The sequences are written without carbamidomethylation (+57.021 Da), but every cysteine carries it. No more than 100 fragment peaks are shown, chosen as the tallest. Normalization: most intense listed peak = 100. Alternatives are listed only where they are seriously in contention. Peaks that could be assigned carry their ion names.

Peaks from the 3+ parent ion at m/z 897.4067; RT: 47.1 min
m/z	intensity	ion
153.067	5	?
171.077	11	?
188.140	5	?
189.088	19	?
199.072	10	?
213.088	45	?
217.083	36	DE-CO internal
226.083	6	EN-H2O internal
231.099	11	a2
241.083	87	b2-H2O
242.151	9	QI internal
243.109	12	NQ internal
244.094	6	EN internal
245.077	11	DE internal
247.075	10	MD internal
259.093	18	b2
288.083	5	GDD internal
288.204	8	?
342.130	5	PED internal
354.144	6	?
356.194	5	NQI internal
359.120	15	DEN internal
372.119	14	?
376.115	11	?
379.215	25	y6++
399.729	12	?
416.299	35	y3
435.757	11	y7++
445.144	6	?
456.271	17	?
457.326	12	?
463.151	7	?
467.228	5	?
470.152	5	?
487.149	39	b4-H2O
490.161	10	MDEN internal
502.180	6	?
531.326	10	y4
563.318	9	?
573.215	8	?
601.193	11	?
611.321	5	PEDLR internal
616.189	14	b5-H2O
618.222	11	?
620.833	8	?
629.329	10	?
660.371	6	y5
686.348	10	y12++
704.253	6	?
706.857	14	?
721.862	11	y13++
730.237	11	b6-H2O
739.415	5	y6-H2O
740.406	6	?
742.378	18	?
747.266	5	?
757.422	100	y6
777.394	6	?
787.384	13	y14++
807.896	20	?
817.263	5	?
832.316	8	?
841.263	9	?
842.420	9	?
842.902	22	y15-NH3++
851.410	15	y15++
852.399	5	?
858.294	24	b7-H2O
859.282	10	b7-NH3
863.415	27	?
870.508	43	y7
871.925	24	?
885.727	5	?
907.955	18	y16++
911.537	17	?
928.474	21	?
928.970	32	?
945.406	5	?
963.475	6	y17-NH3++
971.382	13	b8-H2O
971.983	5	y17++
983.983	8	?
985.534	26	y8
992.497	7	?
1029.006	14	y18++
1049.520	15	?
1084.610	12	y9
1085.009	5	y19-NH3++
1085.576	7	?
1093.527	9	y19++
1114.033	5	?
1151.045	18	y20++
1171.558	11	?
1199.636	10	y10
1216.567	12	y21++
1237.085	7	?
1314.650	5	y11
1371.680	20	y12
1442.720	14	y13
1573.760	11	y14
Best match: [Acetyl]-SEMDENQIQMAGDDVDLPEDLRK (confident)
Calculated mass: 2689.1847 Da; Precursor mass error: +5.0 ppm; Explained intensity: 60%; Source protein: Complexin-4 (CPLX4, Q7Z7G2); Residues: 86-108

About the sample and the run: The sample material stems from Homo sapiens. Enzymatic digestion was performed using trypsin. Dissociation method: HCD.